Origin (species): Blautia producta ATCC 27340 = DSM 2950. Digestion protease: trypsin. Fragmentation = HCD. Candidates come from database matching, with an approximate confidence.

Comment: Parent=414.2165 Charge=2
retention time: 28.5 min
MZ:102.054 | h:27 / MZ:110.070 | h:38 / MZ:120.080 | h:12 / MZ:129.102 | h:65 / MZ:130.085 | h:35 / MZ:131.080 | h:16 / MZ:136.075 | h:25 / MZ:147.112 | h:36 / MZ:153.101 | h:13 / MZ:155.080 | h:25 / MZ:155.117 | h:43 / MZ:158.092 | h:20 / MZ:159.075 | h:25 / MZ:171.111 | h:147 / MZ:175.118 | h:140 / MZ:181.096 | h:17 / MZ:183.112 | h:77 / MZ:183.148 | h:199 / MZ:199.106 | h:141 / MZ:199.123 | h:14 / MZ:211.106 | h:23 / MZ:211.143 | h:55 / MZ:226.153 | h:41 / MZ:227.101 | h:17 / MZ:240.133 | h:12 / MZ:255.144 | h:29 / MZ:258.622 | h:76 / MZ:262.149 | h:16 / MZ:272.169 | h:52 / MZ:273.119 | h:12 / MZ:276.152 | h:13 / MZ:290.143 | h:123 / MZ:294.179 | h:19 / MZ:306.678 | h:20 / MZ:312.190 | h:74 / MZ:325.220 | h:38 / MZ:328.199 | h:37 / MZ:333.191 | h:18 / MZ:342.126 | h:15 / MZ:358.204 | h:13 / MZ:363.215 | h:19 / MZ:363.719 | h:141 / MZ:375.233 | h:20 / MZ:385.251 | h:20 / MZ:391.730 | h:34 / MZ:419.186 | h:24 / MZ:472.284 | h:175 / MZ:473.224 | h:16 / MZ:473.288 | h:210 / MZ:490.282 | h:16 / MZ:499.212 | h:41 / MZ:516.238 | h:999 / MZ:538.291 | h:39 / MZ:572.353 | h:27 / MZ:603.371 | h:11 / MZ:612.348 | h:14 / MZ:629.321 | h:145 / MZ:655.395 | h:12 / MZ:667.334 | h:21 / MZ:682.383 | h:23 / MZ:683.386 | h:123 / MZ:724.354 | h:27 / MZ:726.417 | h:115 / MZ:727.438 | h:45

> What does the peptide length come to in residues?
The peptide is 7 residues long.

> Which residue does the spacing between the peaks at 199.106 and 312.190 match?
For a gap of 113.084, the match is leucine or isoleucine (L/I), with residue mass 113.084.

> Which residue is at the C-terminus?
That is arginine (R).

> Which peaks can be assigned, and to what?
immonium E at 102.05; y1-NH3 at 158.09; a2 at 171.11; y1 at 175.12; b2-H2O at 181.10; PI-CO internal at 183.15; b2 at 199.11; PI internal at 211.14; PE internal at 227.10; y4 2+ at 258.62; y2-NH3 at 273.12; y2 at 290.14; b3-H2O at 294.18; b3 at 312.19; PED internal at 342.13; y3 at 419.19; y4-NH3 at 499.21; y4 at 516.24; y5 at 629.32

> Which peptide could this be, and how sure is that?
TPIPEDR (99%)

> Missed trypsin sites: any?
No missed cleavages.

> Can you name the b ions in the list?
b2 and b3.